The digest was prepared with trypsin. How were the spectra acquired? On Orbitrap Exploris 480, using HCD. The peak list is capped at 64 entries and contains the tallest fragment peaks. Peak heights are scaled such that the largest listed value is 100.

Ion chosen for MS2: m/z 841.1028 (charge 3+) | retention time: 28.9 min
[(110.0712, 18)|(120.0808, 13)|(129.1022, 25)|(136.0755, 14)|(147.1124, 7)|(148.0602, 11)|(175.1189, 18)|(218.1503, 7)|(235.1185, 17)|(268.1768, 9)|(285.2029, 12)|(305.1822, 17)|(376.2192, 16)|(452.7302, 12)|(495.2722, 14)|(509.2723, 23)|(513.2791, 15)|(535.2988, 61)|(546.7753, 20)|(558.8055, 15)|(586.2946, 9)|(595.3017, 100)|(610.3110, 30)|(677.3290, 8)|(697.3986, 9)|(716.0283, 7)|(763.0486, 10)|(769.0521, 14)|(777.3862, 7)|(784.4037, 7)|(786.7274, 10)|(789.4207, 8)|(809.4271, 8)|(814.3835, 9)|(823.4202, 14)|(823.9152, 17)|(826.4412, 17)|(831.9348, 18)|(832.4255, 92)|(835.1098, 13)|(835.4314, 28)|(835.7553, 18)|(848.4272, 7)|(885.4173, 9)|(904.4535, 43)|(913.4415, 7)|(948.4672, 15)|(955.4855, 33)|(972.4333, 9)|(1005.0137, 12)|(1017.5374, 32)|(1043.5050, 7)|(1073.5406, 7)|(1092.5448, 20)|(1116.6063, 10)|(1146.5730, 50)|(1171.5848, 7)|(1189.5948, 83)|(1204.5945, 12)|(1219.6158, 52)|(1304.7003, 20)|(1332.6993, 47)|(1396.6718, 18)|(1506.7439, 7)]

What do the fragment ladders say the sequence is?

Precursor neutral mass is 2520.287 Da (m/z 841.1028, charge state 3+).

Take water plus a proton (19.018) as the start and read the y series from the C-terminus:
y1 147.1124: +128.0946 = K
y2 218.1503: +71.0379 = A
y3 305.1822: +87.0319 = S
y4 376.2192: +71.0370 = A
y5 513.2791: +137.0599 = H
y7 697.3986: +184.1195 = a gap that could be A + L/I
y8 826.4412: +129.0426 = E
y9 955.4855: +129.0443 = E
y10 1092.5448: +137.0593 = H
y11 1189.5948: +97.0500 = P
Subtract the last y ion from the whole peptide (MH+): 1331.70 = a gap, not read here

The b series goes from the N-terminus, and its starting value is a proton (1.007):
b ion 789.4207: +788.4134 = a gap, not read here
b ion 904.4535: +115.0328 = D
b ion 1017.5374: +113.0839 = L/I
b ion 1116.6063: +99.0689 = V
b ion 1219.6158: +103.0095 = C
b ion 1332.6993: +113.0835 = L/I

Sequence with mass gaps: <788.4134>DLVCLPHEE<184.1195>HASAK. L stands for leucine or isoleucine, which have the same mass.

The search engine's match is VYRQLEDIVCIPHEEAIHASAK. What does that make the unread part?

VYRQLE weighs 788.418, for the gap of 788.4134.
AI weighs 184.121, for the gap of 184.1195.
The peptide's calculated mass is 2520.279 Da.

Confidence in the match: 99%
Fragment assignments: y1 +K 147.1124, y2 +A 218.1503, y3 +S 305.1822, y4 +A 376.2192, y5 +H 513.2791, y7 +AI 697.3986, y8 +E 826.4412, y9 +E 955.4855, y10 +H 1092.5448, y10^2 546.7753, y11 +P 1189.5948, y11^2 595.3017, y15^2 809.4271, b6 789.4207, b7 +D 904.4535, b7^2 452.7302, b8 +I 1017.5374, b8^2 509.2723, b9 +V 1116.6063, b9^2 558.8055, b10 +C 1219.6158, b10^2 610.3110, b11 +I 1332.6993, b14^2 +PHE 848.4272, b16^2 +EA 948.4672, b17^2 +I 1005.0137, b18^2 +H 1073.5406, y1-18 129.1022, y5-18 495.2722, y11-18 1171.5848, y11-18^2 586.2946, a11 1304.7003, precursor-17^3 835.4314, internal-PH 235.1185, internal-PHEEAI 677.3290, imm H 110.0712, imm Y 136.0755